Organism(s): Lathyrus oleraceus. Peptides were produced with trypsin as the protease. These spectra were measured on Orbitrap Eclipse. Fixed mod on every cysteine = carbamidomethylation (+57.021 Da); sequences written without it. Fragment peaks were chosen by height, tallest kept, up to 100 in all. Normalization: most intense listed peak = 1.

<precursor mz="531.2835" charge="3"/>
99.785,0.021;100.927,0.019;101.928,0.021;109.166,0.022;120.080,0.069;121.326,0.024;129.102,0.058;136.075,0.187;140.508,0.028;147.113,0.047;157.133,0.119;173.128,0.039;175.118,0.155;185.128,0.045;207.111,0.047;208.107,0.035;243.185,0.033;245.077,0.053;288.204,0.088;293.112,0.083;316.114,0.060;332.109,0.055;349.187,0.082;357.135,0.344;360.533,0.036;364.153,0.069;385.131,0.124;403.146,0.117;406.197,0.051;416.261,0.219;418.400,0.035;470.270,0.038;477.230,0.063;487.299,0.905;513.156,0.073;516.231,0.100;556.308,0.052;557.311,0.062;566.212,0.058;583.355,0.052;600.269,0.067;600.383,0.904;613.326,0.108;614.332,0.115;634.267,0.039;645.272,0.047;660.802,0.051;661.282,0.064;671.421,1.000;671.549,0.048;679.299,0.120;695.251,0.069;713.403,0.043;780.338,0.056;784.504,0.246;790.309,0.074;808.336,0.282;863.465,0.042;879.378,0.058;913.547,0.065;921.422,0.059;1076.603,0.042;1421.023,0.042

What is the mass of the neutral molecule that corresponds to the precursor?
1590.829 Da, found by subtracting 1.00728 from the m/z and multiplying the difference by 3.

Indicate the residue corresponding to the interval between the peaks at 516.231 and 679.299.
Gap of 163.068 observed, consistent with residue mass 163.063 for tyrosine (Y).

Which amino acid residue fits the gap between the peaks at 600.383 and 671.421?
It works out to 71.038, which fits alanine (A) (residue mass 71.037).

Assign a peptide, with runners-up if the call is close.
LSDEAYEIALAQIR [confident]

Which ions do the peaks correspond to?
175.118 y1
288.204 y2
416.261 y3
487.299 y4
600.383 y5
671.421 y6
784.504 y7
913.547 y8
1076.603 y9
516.231 b5
679.299 b6
808.336 b7
921.422 b8
470.270 y4-NH3
583.355 y5-NH3
661.282 b6-H2O
173.128 a2
780.338 a7
157.133 internal IA-CO
185.128 internal IA
245.077 internal DE
293.112 internal YE
316.114 internal DEA
332.109 internal SDE
364.153 internal EAY
403.146 internal SDEA
406.197 internal YEI
136.075 immonium Y